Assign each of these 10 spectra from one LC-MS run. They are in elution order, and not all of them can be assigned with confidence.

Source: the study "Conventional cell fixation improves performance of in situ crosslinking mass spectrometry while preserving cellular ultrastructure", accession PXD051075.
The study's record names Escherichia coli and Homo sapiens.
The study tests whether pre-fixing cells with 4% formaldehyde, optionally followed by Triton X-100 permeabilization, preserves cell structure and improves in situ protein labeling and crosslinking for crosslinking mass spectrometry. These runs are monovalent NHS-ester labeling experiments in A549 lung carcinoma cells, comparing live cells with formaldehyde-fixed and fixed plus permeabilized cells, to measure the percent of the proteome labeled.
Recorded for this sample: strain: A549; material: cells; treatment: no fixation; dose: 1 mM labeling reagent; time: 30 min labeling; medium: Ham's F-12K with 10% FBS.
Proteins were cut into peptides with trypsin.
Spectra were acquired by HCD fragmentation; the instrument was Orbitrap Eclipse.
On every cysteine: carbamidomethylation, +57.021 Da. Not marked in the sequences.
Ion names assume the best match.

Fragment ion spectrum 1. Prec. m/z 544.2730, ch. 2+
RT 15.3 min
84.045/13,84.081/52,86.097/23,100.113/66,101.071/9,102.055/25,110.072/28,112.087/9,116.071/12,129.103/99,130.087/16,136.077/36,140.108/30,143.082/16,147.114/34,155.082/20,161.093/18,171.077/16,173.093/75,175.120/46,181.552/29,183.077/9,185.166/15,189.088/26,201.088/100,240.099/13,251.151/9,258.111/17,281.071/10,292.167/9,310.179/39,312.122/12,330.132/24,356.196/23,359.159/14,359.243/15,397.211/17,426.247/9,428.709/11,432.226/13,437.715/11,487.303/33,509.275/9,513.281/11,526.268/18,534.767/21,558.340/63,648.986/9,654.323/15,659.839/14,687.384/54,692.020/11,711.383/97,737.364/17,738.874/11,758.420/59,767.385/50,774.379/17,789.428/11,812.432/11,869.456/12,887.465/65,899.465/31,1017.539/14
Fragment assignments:
ion	m/z
y1 +R	175.120
y4 +PGP	426.247
y5 +S	513.281
y7 +PT	711.383
y7^2	356.196
y8 +T	812.432
y9 +S	899.465
b2 +ST	189.088
b2-H2O	171.077
b3-H2O	258.111
b4-H2O	359.159
a2	161.093
R-NH3 immonium	112.087
Best match: STSTPTSPGPR (0.95)
Calculated monoisotopic mass: 1086.5306 Da; Residues whose order the peaks leave open: S1-T2, P5-T6, P8-P10

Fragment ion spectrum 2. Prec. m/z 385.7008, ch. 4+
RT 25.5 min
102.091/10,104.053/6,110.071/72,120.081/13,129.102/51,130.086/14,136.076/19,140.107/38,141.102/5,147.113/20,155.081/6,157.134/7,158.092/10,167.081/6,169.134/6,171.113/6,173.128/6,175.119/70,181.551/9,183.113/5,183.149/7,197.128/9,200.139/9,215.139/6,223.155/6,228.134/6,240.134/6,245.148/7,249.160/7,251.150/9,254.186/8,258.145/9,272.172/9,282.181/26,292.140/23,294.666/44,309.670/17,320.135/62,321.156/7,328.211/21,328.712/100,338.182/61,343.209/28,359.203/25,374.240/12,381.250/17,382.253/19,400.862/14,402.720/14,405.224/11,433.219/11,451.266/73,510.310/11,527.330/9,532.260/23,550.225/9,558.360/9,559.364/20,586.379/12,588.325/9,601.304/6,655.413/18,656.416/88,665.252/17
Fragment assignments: nothing assigned
Best match: unidentified

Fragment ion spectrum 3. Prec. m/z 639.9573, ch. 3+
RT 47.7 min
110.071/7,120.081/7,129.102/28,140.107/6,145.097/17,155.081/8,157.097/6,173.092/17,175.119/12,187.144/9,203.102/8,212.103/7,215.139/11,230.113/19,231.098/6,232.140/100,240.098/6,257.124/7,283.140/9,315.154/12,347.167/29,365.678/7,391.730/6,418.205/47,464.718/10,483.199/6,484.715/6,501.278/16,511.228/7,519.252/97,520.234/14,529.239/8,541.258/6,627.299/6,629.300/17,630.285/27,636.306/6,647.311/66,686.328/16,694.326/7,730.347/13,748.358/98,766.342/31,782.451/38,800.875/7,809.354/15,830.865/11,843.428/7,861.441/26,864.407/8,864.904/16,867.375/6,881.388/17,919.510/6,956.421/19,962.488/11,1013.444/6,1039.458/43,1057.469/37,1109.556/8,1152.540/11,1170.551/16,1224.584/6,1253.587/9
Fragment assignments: nothing assigned
Best match: none found
Seems to contain ions of: ATQQQHDFTLTQTADGR, charge 3, m/z 639.97; its peaks: b2 173.092, y1 175.119, y2 232.140, y3 347.167, y4 418.205, y5 519.252, y6 647.311, b6 694.326, y7 748.358, b7 809.354, y8 861.441, b8 956.421, y9 962.488, b9 1057.469, y10 1109.556, b10 1170.551, y11 1224.584

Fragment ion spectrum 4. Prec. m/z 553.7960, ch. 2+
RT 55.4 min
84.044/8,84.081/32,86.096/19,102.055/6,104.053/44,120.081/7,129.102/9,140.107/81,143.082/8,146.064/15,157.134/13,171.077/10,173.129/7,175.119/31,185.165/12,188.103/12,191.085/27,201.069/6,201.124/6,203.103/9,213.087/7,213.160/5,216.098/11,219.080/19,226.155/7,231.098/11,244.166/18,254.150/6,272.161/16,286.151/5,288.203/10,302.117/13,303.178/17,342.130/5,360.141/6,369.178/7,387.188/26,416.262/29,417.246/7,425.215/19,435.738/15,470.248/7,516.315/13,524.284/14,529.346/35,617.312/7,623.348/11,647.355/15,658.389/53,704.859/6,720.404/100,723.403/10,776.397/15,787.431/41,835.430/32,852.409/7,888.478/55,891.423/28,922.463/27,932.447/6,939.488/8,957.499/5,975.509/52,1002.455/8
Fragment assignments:
ion	m/z
y1 +R	175.119
y2 +L	288.203
y4 +ID	516.315
y6 +FG	720.404
y7^2 +I	417.246
b4	387.188
b4-H2O	369.178
E-H2O immonium	84.044
L/I immonium	86.096
E immonium	102.055
F immonium	120.081
Best match: SGEIFGIDLR (0.70); or another sequence or form (0.30)
Likely also present: MSTEEIIQR, charge 2, m/z 553.78; its peaks: b2 219.080, y2 303.178, y3 416.262, y4 529.346, y5 658.389, y6 787.431, y7 888.478, y8 975.509

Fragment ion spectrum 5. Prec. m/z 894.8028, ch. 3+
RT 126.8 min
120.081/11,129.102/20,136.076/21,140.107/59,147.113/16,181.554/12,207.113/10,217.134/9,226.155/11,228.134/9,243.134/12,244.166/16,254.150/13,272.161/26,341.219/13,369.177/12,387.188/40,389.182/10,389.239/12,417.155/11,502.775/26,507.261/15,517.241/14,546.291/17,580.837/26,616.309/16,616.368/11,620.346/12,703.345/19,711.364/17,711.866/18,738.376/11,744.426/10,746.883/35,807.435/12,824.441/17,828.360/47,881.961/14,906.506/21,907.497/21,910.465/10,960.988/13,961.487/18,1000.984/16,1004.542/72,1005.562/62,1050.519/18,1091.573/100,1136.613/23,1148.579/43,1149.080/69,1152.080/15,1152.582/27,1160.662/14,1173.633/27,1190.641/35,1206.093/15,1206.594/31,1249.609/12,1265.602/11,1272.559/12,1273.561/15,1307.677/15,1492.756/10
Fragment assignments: nothing assigned
Best match: unassigned

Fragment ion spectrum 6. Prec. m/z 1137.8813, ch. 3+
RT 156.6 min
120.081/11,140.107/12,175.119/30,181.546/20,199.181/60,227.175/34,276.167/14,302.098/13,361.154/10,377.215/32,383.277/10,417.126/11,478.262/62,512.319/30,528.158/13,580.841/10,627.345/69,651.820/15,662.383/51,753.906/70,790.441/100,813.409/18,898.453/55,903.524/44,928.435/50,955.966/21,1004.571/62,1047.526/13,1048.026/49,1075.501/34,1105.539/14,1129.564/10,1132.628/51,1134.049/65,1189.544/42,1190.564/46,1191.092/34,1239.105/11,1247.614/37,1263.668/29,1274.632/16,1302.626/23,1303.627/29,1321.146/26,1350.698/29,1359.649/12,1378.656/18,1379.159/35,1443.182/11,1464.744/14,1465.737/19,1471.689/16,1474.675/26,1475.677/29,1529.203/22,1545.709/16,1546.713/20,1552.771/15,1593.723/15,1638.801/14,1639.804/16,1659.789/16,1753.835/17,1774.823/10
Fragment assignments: nothing assigned
Best match: no reliable match

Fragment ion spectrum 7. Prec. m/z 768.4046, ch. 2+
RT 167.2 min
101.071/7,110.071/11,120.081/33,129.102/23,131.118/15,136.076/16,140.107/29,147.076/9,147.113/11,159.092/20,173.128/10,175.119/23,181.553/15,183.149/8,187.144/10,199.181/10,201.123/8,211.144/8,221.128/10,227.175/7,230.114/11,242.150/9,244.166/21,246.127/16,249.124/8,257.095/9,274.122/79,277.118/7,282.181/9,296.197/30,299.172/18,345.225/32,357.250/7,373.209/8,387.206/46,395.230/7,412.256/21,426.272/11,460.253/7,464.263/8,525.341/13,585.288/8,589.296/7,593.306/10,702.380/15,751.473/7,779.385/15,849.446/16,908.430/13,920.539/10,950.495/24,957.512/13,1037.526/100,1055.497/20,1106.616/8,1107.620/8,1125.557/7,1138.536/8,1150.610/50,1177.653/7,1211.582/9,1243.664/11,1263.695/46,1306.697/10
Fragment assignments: nothing assigned
Best match: no confident match
Seems to contain ions of: LCLISTFLEDGIR, charge 2, m/z 768.91; its peaks: y1 175.119, b2 274.122, y3 345.225, b3 387.206, y4 460.253, y5 589.296, y6 702.380, y7 849.446, y8 950.495, y9 1037.526, y10 1150.610, y11 1263.695

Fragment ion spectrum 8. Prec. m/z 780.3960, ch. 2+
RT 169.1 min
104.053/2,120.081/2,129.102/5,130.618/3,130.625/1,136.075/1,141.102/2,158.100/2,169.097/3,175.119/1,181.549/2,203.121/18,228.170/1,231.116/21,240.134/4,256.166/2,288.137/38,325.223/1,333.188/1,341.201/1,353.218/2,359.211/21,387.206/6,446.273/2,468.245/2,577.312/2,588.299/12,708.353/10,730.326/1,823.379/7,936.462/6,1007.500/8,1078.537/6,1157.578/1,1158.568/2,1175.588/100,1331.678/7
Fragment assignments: nothing assigned
Best match: no confident match

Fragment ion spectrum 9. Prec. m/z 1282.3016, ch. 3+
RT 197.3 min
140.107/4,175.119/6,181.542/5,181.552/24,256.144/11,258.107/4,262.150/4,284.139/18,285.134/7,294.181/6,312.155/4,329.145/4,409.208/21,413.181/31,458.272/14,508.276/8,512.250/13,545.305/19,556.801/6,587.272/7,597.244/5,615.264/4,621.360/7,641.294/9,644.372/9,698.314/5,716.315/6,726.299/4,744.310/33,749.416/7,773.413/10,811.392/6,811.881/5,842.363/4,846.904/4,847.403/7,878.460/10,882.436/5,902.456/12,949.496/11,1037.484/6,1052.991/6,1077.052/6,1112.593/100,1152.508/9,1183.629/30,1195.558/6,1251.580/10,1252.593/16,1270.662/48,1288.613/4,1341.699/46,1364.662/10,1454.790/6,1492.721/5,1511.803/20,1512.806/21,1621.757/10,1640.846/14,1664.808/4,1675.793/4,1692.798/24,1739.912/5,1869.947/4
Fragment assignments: nothing assigned
Best match: no reliable match
Seems to contain ions of: FHSGWEPPVDVLQEAPWEVEGLASAPIEEVSPVSR, charge 3, m/z 1281.97; its peaks: y1 175.119, y2 262.150, b2 285.134, y4 458.272, y5 545.305, b5 615.264, y6 644.372, b6 744.310, y7 773.413, y8 902.456, b9 1037.484, y10 1112.593, b10 1152.508, y11 1183.629, b11 1251.580, y12 1270.662, y13 1341.699, b12 1364.662, y14 1454.790, b13 1492.721, y15 1511.803, b14 1621.757, y16 1640.846, b15 1692.798, y17 1739.912

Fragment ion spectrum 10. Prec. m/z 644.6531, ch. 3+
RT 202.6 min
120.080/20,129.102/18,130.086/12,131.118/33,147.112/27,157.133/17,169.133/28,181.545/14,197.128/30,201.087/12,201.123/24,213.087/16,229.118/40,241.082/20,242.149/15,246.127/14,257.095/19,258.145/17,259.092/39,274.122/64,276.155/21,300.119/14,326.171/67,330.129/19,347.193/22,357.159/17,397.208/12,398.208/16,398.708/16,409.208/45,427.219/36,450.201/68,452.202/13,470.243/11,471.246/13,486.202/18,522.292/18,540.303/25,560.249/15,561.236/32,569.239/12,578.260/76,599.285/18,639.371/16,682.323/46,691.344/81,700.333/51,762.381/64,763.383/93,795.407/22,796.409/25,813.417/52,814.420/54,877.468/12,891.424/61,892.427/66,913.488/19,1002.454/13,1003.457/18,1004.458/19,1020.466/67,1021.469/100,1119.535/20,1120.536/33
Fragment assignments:
ion	m/z
y11	1020.466
y12 +V	1119.535
b8	813.417
y11-H2O	1002.454
y11-NH3	1003.457
b8-H2O	795.407
b8 M+1	814.420
y11-NH3 M+1	1004.458
Best match: NLEQLGGTVTNPGGSGTSSR (0.60); or QERHMTAHIRTHTGEK (0.05); or another sequence or form (0.35)
More than one sequence is compatible with the scan.